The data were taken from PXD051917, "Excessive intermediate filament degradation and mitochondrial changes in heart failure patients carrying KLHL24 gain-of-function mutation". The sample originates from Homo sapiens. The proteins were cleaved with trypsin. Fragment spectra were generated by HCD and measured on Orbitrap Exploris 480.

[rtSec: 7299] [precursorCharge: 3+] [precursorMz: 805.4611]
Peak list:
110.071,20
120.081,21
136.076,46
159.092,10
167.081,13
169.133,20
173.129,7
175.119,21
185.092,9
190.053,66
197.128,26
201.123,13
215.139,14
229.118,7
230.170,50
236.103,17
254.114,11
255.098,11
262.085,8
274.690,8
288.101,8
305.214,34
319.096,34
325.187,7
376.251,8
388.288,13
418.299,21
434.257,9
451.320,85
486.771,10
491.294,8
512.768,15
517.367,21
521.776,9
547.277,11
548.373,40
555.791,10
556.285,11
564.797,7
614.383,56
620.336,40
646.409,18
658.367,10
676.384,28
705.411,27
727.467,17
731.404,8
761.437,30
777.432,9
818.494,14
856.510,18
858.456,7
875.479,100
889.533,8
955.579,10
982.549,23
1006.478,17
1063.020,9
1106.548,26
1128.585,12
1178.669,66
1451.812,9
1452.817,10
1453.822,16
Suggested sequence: [+304.2071]-LVEDNPSSLSLVEIYK[+304.2071]
Match probability: 0.99
Modified residues: a TMTpro tag on the N-terminus and a TMTpro tag on K16; Formula: C97[13C]14H182N20[15N]4O34; Calculated monoisotopic mass: 2413.3601 Da; Precursor error: +0.6 ppm; Explained intensity: 35%; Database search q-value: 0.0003; Source protein: Transformation/transcription domain-associated protein (TRRAP, Q9Y4A5); Residues: 3583-3598; Taxon: Homo sapiens; Residues whose order the peaks leave open: P6-L11
Assignments:
  136.076 Y immonium
  305.214 intact tag
  418.299 b1
  451.320 y1
  517.367 b2
  614.383 y2
  646.409 b3
  727.467 y3
  761.437 b4
  856.510 y4
  858.456 b5-NH3
  875.479 b5
  955.579 y5
  1128.585 b8-H2O